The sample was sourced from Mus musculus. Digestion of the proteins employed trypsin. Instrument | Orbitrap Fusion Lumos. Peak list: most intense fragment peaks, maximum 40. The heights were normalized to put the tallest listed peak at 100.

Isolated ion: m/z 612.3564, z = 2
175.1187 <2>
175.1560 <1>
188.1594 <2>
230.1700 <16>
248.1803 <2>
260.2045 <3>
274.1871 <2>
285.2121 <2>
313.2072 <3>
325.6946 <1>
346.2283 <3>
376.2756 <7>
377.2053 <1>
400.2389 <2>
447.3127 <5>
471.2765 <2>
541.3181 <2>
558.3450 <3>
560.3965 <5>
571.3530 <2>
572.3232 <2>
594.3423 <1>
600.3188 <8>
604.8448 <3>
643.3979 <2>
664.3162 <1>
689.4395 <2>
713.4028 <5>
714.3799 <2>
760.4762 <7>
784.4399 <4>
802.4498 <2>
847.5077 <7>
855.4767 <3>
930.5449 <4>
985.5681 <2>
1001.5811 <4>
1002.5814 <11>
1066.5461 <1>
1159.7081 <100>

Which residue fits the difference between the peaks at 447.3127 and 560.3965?
The residue mass of leucine or isoleucine (L/I) is 113.0841, which matches the gap of 113.0838.

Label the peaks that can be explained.
* 376.2756 = y1 +K(+229.16)
* 447.3127 = y2 +A
* 560.3965 = y3 +L
* 689.4395 = y4 +E
* 760.4762 = y5 +A
* 847.5077 = y6 +S
* 377.2053 = b1 +(+229.16)-M(+15.99)
* 664.3162 = b4 +SAE
* 400.2389 = b2-CH4SO
* 471.2765 = b3-CH4SO
* 600.3188 = b4-CH4SO
* 713.4028 = b5-CH4SO
* 784.4399 = b6-CH4SO
* 230.1700 = whole tag

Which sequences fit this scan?
(+229.16)-M(+15.99)SAELAK(+229.16), 99%